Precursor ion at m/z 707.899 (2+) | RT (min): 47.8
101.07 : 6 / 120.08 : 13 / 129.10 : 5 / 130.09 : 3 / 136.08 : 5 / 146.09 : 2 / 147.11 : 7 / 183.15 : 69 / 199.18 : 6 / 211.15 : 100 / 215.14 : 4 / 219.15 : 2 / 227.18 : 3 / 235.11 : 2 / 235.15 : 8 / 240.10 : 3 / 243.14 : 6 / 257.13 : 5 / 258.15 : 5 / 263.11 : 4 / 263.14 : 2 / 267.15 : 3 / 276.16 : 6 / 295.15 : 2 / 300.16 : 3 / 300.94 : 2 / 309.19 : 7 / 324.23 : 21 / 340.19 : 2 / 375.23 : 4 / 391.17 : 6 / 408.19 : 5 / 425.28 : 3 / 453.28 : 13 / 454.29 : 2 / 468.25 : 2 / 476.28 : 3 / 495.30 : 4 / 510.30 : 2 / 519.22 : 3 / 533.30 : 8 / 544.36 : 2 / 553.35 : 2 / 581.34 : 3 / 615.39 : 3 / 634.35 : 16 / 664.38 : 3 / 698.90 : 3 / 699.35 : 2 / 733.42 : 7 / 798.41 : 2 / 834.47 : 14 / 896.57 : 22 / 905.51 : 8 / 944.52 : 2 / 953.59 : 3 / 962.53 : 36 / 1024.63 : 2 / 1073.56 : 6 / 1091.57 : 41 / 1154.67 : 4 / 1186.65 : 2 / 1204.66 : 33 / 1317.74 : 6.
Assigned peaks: y1 147.11, y6 544.36, y7 615.39, y10 896.57, y11 1024.63, b2 263.11, b3 391.17, b4 519.22, y1-H2O 129.10, y1-NH3 130.09, a2 235.11, precursor-H2O++ 698.90, immonium Q 101.07, immonium F 120.08
Best hit: FDQQPALAAAIAAK, strong
Modifications: none | Chemical formula: C64H103N17O19 | Share of listed intensity explained: 14% | Measured neutral mass: 1413.783 Da | Order not shown by the fragments: F1-D2, P5-L7, A9-A13

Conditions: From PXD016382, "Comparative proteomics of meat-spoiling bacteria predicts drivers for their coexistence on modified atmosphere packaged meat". Sample conditions: material: bacterial cells; medium: meat simulation medium; time: exponential growth phase. The protease here was trypsin. Acquisition details: instrument Q Exactive HF-X, fragmentation HCD.